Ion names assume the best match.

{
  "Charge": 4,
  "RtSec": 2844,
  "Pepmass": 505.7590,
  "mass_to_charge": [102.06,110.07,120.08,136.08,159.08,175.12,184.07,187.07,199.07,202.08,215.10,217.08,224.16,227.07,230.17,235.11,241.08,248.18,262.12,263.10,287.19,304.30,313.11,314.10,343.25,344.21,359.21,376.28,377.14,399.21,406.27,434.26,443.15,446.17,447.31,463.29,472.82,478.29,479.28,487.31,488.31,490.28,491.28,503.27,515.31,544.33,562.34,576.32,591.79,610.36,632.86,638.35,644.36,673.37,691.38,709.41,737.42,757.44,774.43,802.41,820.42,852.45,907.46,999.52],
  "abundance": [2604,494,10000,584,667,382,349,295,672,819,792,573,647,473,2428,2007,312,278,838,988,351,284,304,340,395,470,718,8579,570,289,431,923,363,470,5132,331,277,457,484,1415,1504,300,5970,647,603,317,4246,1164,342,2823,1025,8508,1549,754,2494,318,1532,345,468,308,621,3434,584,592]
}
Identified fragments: y1+ +K(+229.16) (376.28), y2+ +A (447.31), y2++ (224.16), y3+ +D (562.34), y4+ +E (691.38), y5+ +E (820.42), y6+ +S (907.46), b1+ +(+229.16)-G (287.19), b2+ +F (434.26), b3+ +G (491.28), b4+ +F (638.35), b5+ +V (737.42), b6+ +D (852.45), b7+ +F (999.52), y3-H2O+ (544.33), y4-H2O+ (673.37), y5-H2O+ (802.41), a2+ (406.27), a3+ (463.29), a4+ (610.36), int. DA-CO (159.08), int. NS-H2O (184.07), int. DA (187.07), int. NS (202.08), int. VD (215.10), int. DF-CO (235.11), int. FN (262.12), int. DF (263.10), int. DFN (377.14), immonium E (102.06), immonium F (120.08), intact tag (230.17)
Possible peptides:
  (+229.16)-GFGFVDFNSEEDAK(+229.16) - near certain
Mods: a TMT 6/10/11-plex tag on the N-terminus and a TMT 6/10/11-plex tag on K14
Molecular formula: C86[13C]8H136N18[15N]2O29
Monoisotopic mass: 2018.9991 Da
Mass error: +3.8 ppm
Matched intensity: 79%
Bond coverage: 13 of 13
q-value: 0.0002
Residues the ladder does not order: none

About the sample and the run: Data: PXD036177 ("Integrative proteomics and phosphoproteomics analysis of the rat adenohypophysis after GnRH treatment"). The sample comes from Rattus norvegicus. Experimental condition: material: adenohypophysis; multiplexed conditions: negative control and GnRH (gonadorelin) treated. The digesting enzyme was trypsin. Mass spectrometer: Q Exactive HF. Fragmentation method: HCD.